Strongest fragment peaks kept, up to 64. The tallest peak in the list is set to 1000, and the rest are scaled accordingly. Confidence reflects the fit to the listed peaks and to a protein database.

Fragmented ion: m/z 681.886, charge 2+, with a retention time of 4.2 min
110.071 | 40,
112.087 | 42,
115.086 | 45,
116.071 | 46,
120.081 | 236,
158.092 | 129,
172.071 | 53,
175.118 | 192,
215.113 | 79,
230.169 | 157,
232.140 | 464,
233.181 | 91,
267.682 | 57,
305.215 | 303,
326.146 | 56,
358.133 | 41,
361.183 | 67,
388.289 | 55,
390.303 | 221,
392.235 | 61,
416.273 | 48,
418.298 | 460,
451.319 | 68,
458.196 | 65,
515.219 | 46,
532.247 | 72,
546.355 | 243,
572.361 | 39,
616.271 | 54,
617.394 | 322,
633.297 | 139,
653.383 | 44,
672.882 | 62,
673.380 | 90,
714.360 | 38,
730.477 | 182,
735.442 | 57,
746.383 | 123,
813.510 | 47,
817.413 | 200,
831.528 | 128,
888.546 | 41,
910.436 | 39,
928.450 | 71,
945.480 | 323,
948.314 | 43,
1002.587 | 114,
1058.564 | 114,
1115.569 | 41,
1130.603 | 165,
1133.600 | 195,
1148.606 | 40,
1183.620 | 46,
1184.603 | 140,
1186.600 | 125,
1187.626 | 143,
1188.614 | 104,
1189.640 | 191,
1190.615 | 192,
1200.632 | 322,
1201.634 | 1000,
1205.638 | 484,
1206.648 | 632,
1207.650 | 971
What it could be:
1. [TMTpro]-LQALTGNEGR - almost certain, 99%
Modifications: a TMTpro tag on the N-terminus | Intensity explained: 41% | Cleavages seen: 9 of 9 | Residues the ladder does not order: none
Labelled peaks:
y2	232.140
b1	418.298
y9	945.480
b3	617.394
intact tag	305.215
b2	546.355
a1	390.303
y8	817.413
y1	175.118
b4	730.477
y6	633.297
y1-17	158.092
b5	831.528
y7	746.383
b7	1002.587
prec-18(2+) 13C	673.380
y2-17	215.113
y5	532.247
y9-17	928.450
y3	361.183
y4-17	458.196
prec-18(2+)	672.882
y6-17	616.271
b5-18	813.510
y5-17	515.219
Imm-R-17	112.087
internal GNEG	358.133
b6	888.546

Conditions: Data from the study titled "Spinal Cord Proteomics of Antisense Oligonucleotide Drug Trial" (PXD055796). The sample under study is from Homo sapiens. Recorded for this sample: run type: fraction series; material: spinal cord tissue; extract: high-pH reversed-phase peptide fraction; fraction: 87. Digestion protease: trypsin. The peptide ions were fragmented by HCD; the mass spectrometer was Orbitrap Astral.